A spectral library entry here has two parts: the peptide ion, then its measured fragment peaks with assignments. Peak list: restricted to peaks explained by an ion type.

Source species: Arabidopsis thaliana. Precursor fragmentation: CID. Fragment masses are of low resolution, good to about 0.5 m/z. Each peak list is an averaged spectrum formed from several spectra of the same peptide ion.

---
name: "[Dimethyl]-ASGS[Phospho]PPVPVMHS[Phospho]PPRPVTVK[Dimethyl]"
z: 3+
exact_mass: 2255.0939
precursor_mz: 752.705
mzs: [313.18,461.50,606.39,686.15,687.17,777.20,826.00,874.82,921.44,923.84,986.50,990.62]
intensities: [0.217,0.239,0.022,0.169,0.239,0.203,0.021,0.649,0.053,1.000,0.085,0.046]
ann: ["b4-H3PO4","y8++","b7-H3PO4","b7-H2O","y19-H3PO4+++ or b7-NH3","y13++","y15-H3PO4++","y15++ or y16-H3PO4++","y8","y16++","y18-H3PO4++","y9-H3PO4"]
Assignment confidence: 0.85
Close rivals: [Dimethyl]-AS[Phospho]GSPPVPVMHS[Phospho]PPRPVTVK[Dimethyl], 0.15